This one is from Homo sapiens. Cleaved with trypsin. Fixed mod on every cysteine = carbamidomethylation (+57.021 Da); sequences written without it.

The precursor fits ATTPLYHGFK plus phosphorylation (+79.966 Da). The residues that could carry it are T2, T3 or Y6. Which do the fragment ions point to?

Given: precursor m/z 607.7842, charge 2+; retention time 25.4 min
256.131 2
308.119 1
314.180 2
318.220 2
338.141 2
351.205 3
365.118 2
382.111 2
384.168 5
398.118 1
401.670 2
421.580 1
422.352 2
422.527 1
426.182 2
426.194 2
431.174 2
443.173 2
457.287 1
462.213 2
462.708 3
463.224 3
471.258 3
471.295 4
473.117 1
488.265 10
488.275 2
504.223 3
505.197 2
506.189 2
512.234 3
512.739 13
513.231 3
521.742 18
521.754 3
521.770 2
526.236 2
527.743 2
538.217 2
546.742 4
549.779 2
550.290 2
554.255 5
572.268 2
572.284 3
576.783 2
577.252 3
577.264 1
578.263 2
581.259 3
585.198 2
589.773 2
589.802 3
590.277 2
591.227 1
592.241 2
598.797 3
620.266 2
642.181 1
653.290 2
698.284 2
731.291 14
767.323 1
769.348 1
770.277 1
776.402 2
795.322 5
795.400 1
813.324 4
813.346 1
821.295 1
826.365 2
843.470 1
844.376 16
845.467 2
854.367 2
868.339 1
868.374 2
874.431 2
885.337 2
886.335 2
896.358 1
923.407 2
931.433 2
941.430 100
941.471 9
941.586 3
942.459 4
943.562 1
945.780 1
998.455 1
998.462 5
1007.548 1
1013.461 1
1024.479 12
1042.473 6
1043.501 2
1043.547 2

Evidence: y5+ at 731.291, y6+ at 844.376 and y7+ at 941.430. Fits Y6. Does not fit T3. The signal assigned to y8++ at 521.742, y6+ at 844.376 and y7+ at 941.430 is compatible with Y6 and not with T2. Site = Y6; peptide = ATTPLY(ph)HGFK.

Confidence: firm
Explained peaks: 941.43: y7+ | 521.74: y8++ | 844.38: y6+ | 731.29: y5+ | 512.74: y8-H2O++ | 1024.48: y8-H2O+ | 488.27: y4+ | 1042.47: y8+ | 795.32: internal PLY(ph)HGF | 351.21: y3+ | 462.71: y7-NH3++ | 513.23: y8-NH3++ | 572.27: y9++ | 256.13: b3-H2O+